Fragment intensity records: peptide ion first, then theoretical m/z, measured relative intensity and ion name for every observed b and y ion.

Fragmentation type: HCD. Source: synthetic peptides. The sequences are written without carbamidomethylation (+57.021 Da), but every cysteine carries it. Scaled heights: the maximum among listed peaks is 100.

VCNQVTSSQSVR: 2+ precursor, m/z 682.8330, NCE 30
175.12/10 = y1
260.11/40 = b2
274.19/2 = y2
361.22/8 = y3
374.15/7 = b3
489.28/4 = y4
502.21/28 = b4
553.28/2 = y10++
576.31/13 = y5
601.28/12 = b5
633.30/9 = y11++
663.34/28 = y6
764.39/100 = y7
863.46/49 = y8
991.52/19 = y9
1105.56/45 = y10

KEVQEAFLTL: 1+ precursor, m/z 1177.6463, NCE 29
233.15/1 = y2
258.14/3 = b2
346.23/1 = y3
485.27/8 = b4
614.31/21 = b5
685.35/42 = b6
693.38/1 = y6
821.44/4 = y7
832.42/66 = b7
920.51/1 = y8
945.50/100 = b8
1046.55/51 = b9

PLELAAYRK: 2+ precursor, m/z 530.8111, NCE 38
147.11/100 = y1
211.14/52 = b2
340.19/28 = b3
537.31/17 = y4
608.35/27 = y5
850.48/32 = y7
914.51/44 = b8
963.56/33 = y8

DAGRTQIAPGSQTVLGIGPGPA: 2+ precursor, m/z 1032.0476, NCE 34
187.11/96 = y2
244.13/43 = y3
341.18/89 = y4
398.20/100 = y5
400.19/5 = b4
501.24/2 = b5
511.29/7 = y6
527.77/1 = b11++
568.31/10 = y7
591.80/1 = b12++
629.30/7 = b6
642.32/6 = b13++
681.39/7 = y8
691.85/2 = b14++
742.38/16 = b7
748.40/1 = b15++
776.91/3 = b16++
780.46/1 = y9
813.42/45 = b8
881.51/1 = y10
910.49/2 = b19++
910.50/2 = y19++
967.50/2 = b10
1054.53/2 = b11
1182.59/2 = b12
1250.67/3 = y14
1283.63/2 = b13
1321.71/1 = y15
1382.70/3 = b14
1495.79/1 = b15

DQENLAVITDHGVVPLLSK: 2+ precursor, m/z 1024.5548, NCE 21
147.11/6 = y1
234.14/21 = y2
244.09/4 = b2
347.23/14 = y3
373.14/3 = b3
487.18/7 = b4
557.37/100 = y5
583.33/4 = y11++
600.26/27 = b5
656.43/23 = y6
671.30/20 = b6
724.93/5 = y14++
746.38/4 = b14++
770.37/27 = b7
794.90/3 = b15++
812.52/15 = y8
838.49/14 = y16++
851.44/11 = b16++
883.45/20 = b8
903.01/10 = y17++
907.99/10 = b17++
949.58/19 = y9
951.50/7 = b18++
967.04/31 = y18++
984.50/7 = b9
1064.61/11 = y10
1099.53/4 = b10
1165.66/39 = y11
1236.59/9 = b11
1278.74/41 = y12
1377.81/19 = y13
1392.68/15 = b13
1448.85/18 = y14
1491.74/74 = b14
1701.88/4 = b16
1814.96/8 = b17